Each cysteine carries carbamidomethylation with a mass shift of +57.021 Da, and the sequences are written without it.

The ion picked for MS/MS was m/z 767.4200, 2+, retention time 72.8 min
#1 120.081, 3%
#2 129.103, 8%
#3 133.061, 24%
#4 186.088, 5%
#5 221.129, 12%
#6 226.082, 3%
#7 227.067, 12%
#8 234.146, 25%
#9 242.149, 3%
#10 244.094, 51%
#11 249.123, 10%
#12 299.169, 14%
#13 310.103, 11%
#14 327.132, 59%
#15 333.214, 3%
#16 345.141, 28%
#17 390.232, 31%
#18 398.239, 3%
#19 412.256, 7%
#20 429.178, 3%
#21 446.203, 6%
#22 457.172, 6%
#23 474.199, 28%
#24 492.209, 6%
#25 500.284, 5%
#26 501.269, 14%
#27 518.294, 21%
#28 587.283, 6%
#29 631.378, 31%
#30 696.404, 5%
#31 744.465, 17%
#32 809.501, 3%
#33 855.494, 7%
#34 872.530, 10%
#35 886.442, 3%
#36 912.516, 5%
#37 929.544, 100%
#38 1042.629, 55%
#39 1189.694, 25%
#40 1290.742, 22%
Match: DQTFLGQIIQGVSK
Match probability: 99%
Modified residues: none; Formula: C68H112N18O22; Monoisotopic mass: 1532.8199 Da; Mass error: +3.6 ppm; Explained intensity: 89%; Bond coverage: 11 of 13; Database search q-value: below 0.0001; Source protein: Outer membrane protein assembly factor BamE domain-containing protein (BruAb1_0788, Q57DX8); Position in protein: 148-161; Taxon: Brucella abortus; Neutral mass: 1532.825 Da
Fragment matches: 234.146 -> y2; 333.214 -> y3; 390.232 -> y4; 518.294 -> y5; 631.378 -> y6; 744.465 -> y7; 872.530 -> y8; 929.544 -> y9; 1042.629 -> y10; 1189.694 -> y11; 1290.742 -> y12; 244.094 -> b2; 345.141 -> b3; 492.209 -> b4; 129.103 -> y1-H2O; 500.284 -> y5-H2O; 501.269 -> y5-NH3; 855.494 -> y8-NH3; 912.516 -> y9-NH3; 226.082 -> b2-H2O; 227.067 -> b2-NH3; 327.132 -> b3-H2O; 474.199 -> b4-H2O; 587.283 -> b5-H2O; 186.088 -> int(GQ); 221.129 -> int(TF-CO); 242.149 -> int(QI); 249.123 -> int(TF); 398.239 -> int(IQGV); 412.256 -> int(LGQI); 120.081 -> imm(F)

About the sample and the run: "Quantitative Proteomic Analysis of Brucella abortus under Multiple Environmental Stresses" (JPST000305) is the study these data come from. Taxonomy: Brucella abortus. Experimental condition: strain: 104-M; material: cells. Cleaved with trypsin. The mass spectrometer was Q Exactive.